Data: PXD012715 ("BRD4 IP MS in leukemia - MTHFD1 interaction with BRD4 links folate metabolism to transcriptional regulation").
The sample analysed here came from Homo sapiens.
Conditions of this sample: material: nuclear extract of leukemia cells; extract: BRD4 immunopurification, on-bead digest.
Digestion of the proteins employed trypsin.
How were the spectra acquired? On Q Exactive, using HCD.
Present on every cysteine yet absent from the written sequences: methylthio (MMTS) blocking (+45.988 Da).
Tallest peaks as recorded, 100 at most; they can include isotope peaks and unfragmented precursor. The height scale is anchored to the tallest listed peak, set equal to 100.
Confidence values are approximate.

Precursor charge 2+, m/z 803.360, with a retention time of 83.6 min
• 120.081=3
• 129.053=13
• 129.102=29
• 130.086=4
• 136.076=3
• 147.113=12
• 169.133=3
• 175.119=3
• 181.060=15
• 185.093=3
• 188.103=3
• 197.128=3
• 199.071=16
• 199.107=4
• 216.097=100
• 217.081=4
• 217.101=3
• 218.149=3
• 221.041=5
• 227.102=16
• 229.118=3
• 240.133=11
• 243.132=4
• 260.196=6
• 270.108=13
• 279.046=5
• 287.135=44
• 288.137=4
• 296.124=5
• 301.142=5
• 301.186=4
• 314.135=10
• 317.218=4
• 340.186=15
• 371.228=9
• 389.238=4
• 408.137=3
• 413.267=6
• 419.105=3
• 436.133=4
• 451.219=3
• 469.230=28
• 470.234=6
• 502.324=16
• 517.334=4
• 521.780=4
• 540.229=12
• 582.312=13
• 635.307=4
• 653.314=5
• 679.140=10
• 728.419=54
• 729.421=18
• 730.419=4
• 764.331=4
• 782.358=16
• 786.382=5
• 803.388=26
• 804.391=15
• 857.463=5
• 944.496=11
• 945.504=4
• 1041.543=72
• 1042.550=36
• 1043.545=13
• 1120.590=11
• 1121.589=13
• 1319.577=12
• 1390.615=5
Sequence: SQACEPSEPEIEIK (prob. 99%)
Formula: C66H108N16O26S2; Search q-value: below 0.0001; Stretches of unproven order: S1-Q2, P9-E10
Explained peaks:
129.102: y(1)-H2O
130.086: y(1)-NH3
147.113: y(1)
185.093: int. PS
188.103: a(2)
199.071: b(2)-NH3
199.107: int. EP-CO
216.097: b(2)
217.081: int. SE
217.101: b(2) M+1
221.041: int. AC
227.102: int. EP
243.132: int. EI
260.196: y(2)
270.108: b(3)-NH3
279.046: int. CE
287.135: b(3)
288.137: b(3) M+1
296.124: int. EPS-H2O
314.135: int. EPS
340.186: int. PEI
371.228: y(3)-H2O
389.238: y(3)
408.137: a(4)
419.105: b(4)-NH3
436.133: b(4)
469.230: int. EPEI
470.234: int. EPEI M+1
502.324: y(4)
540.229: int. PSEPE
582.312: int. PEIEI
653.314: int. PSEPEI
728.419: y(6)
729.421: y(6) M+1
730.419: y(6) M+2
857.463: y(7)
944.496: y(8)
945.504: y(8) M+1
1041.543: y(9)
1042.550: y(9) M+1
1043.545: y(9) M+2
1319.577: y(11)
1390.615: y(12)